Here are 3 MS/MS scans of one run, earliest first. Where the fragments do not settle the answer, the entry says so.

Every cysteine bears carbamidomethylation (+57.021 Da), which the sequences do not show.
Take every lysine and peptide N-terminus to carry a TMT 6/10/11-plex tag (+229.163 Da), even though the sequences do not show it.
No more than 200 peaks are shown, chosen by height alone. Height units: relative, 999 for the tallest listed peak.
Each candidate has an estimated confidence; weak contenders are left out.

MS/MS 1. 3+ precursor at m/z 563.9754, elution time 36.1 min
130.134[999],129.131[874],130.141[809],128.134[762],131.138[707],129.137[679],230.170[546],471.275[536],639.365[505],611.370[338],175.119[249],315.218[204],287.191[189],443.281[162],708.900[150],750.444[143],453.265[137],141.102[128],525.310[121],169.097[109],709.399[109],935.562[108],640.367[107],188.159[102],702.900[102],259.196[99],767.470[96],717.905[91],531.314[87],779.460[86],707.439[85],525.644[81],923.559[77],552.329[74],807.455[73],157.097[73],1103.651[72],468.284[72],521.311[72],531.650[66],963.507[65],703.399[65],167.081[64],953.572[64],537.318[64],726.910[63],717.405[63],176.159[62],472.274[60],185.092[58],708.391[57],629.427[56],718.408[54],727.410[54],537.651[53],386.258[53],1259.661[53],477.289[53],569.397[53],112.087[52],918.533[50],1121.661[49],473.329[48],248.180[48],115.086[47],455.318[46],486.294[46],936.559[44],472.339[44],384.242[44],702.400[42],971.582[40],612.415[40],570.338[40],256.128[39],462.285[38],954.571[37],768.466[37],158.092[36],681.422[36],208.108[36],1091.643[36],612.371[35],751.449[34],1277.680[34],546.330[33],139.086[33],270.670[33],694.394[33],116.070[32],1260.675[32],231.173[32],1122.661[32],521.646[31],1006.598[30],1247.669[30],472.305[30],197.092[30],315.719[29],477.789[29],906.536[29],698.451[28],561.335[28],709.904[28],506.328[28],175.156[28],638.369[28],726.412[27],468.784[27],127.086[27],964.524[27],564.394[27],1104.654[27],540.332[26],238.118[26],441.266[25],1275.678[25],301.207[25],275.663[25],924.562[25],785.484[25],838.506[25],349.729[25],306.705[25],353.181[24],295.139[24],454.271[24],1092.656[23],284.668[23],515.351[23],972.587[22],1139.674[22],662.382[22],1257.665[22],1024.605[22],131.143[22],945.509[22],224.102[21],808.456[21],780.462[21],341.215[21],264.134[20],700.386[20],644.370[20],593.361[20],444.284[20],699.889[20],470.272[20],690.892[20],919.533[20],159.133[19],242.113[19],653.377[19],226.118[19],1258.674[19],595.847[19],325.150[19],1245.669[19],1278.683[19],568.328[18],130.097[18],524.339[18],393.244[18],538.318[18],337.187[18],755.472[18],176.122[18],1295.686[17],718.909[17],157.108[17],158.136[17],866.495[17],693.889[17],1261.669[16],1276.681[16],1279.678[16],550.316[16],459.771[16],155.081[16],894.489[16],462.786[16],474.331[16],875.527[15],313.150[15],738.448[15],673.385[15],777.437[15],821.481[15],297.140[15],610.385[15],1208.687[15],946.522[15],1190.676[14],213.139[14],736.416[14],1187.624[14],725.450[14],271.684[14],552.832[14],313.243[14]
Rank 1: GPSPAPASS[+79.9663]PKR
How sure: firm, 98%
Explained intensity: 64%
Fragment matches:
- 112.087: immonium R-NH3
- 128.134: tag reporter
- 129.131: tag reporter
- 129.137: tag reporter
- 130.134: tag reporter
- 130.141: tag reporter
- 131.138: tag reporter
- 131.143: tag reporter
- 157.108: y1-H2O
- 158.092: y1-NH3
- 175.119: y1
- 176.122: y1 13C
- 230.170: tag ion
- 231.173: tag ion 13C
- 238.118: int. SPA-H2O
- 256.128: int. SPA
- 259.196: a1
- 287.191: b1
- 306.705: y3-NH3²⁺
- 315.218: y3²⁺
- 315.719: y3²⁺ 13C
- 337.187: int. PAPA
- 349.729: y4-H3PO4²⁺
- 353.181: int. PSPA
- 384.242: b2
- 393.244: y5-H3PO4²⁺
- 443.281: a3
- 444.284: a3 13C
- 453.265: b3-H2O
- 454.271: b3-H2O 13C
- 471.275: b3
- 472.274: b3 13C
- 477.289: y7-H3PO4²⁺
- 477.789: y7-H3PO4²⁺ 13C
- 515.351: y2-NH3
- 531.314: p-H3PO4³⁺
- 531.650: p-H3PO4³⁺ 13C
- 540.332: a4
- 550.316: b4-H2O
- 561.335: y9-H3PO4²⁺
- 568.328: b4
- 611.370: a5
- 612.371: a5 13C
- 629.427: y3
- 639.365: b5
- 640.367: b5 13C
- 653.377: y11-H3PO4²⁺
- 698.451: y4-H3PO4
- 736.416: b6
- 779.460: a7
- 780.462: a7 13C
- 785.484: y5-H3PO4
- 807.455: b7
- 808.456: b7 13C
- 866.495: a8
- 894.489: b8
- 953.572: y7-H3PO4
- 954.571: y7-H3PO4 13C
- 963.507: b9-H3PO4
- 1024.605: y8-H3PO4
- 1121.661: y9-H3PO4
- 1122.661: y9-H3PO4 13C
- 1208.687: y10-H3PO4

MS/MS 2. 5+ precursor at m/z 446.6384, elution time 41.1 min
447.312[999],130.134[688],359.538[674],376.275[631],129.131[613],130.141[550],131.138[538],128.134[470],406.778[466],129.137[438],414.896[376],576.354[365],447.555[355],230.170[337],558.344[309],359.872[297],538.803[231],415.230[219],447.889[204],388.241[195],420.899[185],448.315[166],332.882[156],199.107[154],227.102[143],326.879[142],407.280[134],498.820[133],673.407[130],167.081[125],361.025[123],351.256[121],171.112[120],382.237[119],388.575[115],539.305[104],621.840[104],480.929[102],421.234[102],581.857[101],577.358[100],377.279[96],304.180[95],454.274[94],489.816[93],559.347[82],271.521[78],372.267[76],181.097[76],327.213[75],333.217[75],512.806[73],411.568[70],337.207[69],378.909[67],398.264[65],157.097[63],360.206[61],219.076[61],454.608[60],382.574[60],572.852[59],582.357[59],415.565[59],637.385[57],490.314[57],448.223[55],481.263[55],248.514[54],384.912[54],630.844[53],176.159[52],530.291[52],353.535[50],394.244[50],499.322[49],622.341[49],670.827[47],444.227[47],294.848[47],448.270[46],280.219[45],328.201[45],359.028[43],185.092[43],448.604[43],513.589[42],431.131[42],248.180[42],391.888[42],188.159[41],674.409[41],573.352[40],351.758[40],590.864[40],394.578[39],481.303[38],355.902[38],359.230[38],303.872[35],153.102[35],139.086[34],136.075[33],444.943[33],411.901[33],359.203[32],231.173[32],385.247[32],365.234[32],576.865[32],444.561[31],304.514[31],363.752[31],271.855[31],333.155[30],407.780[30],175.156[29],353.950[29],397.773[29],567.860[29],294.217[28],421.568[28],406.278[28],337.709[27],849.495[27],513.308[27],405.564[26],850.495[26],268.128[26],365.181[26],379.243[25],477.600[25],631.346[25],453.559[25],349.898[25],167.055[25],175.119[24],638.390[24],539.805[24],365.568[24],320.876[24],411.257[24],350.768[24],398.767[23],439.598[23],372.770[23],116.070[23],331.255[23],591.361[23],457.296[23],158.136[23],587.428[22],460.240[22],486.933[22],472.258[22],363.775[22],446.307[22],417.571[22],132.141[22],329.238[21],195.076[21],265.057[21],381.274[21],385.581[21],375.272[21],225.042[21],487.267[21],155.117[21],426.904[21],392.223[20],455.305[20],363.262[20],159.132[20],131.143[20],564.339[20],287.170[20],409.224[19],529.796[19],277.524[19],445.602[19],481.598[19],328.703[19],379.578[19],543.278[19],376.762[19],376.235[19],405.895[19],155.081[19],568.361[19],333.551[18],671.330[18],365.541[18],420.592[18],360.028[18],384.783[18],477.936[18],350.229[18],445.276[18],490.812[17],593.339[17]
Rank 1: KRS[+79.9663]PS[+79.9663]PSPTPEAK
How sure: fair, 65%
Other possibilities: KRS[+79.9663]PSPS[+79.9663]PTPEAK (speculative, 25%); KRS[+79.9663]PSPSPT[+79.9663]PEAK (speculative, 5%)
Fragment matches (best match):
- 128.134: tag reporter
- 129.131: tag reporter
- 129.137: tag reporter
- 130.134: tag reporter
- 130.141: tag reporter
- 131.138: tag reporter
- 131.143: tag reporter
- 132.141: tag reporter 13C
- 230.170: tag ion
- 231.173: tag ion 13C
- 248.514: b2³⁺
- 294.217: b1²⁺
- 304.180: b3³⁺
- 304.514: b3³⁺ 13C
- 328.201: y4-H2O²⁺
- 328.703: y4-H2O²⁺ 13C
- 337.207: y4²⁺
- 337.709: y4²⁺ 13C
- 363.262: b2-H2O²⁺
- 363.752: b2-NH3²⁺
- 372.267: b2²⁺
- 372.770: b2²⁺ 13C
- 376.275: y1
- 377.279: y1 13C
- 406.778: b3-H3PO4²⁺
- 407.280: b3-H3PO4²⁺ 13C
- 407.780: b3-H3PO4²⁺ 13C2
- 453.559: b7³⁺
- 455.305: b4-H3PO4²⁺
- 538.803: b5-H3PO4²⁺
- 539.305: b5-H3PO4²⁺ 13C
- 539.805: b5-H3PO4²⁺ 13C2
- 558.344: y3-H2O
- 559.347: y3-H2O 13C
- 576.354: y3
- 577.358: y3 13C
- 587.428: b1
- 630.844: b7-H3PO4²⁺
- 631.346: b7-H3PO4²⁺ 13C
- 670.827: b7-H2O²⁺
- 671.330: b7-H2O²⁺ 13C
- 673.407: y4
- 674.409: y4 13C

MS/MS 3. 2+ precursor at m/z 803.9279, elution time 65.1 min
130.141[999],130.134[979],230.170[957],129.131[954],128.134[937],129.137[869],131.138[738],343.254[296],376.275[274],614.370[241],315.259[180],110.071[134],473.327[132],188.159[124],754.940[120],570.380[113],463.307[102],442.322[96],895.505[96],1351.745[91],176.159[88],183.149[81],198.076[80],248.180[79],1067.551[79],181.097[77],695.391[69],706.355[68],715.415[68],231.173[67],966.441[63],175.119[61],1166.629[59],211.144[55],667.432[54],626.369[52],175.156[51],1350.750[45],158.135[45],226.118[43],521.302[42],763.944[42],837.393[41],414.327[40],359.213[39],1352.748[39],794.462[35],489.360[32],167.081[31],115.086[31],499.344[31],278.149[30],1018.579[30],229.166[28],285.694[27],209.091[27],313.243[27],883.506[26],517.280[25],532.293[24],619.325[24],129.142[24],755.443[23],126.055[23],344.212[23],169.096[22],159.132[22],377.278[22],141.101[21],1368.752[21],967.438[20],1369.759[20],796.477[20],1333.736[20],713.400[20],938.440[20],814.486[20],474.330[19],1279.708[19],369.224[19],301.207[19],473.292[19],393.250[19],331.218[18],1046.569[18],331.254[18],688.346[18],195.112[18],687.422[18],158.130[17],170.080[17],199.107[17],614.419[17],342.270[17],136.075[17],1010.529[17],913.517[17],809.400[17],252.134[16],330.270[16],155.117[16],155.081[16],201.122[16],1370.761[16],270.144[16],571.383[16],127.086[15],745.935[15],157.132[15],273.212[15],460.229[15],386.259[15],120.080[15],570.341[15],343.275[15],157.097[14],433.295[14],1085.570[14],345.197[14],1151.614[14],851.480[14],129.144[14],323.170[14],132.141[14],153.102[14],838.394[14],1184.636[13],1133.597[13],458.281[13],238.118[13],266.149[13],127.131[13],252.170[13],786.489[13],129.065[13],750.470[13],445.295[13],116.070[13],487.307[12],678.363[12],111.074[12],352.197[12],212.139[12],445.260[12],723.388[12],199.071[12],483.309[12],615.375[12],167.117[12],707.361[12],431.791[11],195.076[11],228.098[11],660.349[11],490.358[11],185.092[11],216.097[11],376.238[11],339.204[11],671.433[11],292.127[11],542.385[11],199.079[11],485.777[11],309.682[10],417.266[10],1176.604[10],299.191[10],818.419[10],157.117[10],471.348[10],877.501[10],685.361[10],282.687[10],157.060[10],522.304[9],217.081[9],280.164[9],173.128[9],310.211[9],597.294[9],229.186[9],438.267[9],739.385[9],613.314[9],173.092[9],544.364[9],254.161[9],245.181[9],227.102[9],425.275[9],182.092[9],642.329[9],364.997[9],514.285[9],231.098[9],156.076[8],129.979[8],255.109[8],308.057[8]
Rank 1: LVGDTVS[+79.9663]YSK
How sure: firm, 99%
Explained intensity: 70%
Fragment matches:
- 127.131: tag reporter
- 128.134: tag reporter
- 129.131: tag reporter
- 129.137: tag reporter
- 129.142: tag reporter
- 129.144: tag reporter
- 130.134: tag reporter
- 130.141: tag reporter
- 131.138: tag reporter
- 132.141: tag reporter 13C
- 136.075: immonium Y
- 230.170: tag ion
- 231.173: tag ion 13C
- 315.259: a1
- 343.254: b1
- 376.275: y1
- 377.278: y1 13C
- 414.327: a2
- 442.322: b2
- 445.295: y2-H2O
- 463.307: y2
- 471.348: a3
- 499.344: b3
- 614.370: b4
- 615.375: b4 13C
- 626.369: y3
- 687.422: a5
- 695.391: y4-H3PO4
- 715.415: b5
- 754.940: p-H3PO4²⁺
- 755.443: p-H3PO4²⁺ 13C
- 786.489: a6
- 794.462: y5-H3PO4
- 796.477: b6-H2O
- 814.486: b6
- 883.506: b7-H3PO4
- 895.505: y6-H3PO4
- 1010.529: y7-H3PO4
- 1046.569: b8-H3PO4
- 1067.551: y8-H3PO4
- 1133.597: b9-H3PO4
- 1166.629: y9-H3PO4

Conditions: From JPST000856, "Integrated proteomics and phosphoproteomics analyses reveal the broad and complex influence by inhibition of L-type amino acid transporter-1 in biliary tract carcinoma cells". Sampled organism(s): Homo sapiens. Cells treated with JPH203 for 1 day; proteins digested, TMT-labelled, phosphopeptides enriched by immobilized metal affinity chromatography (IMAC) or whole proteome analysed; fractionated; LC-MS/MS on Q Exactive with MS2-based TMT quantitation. Recorded for this sample: strain: KKU-100; material: biliary tract cancer cells; extract: IMAC phosphopeptide enrichment. Digested with trypsin. Spectra from Q Exactive.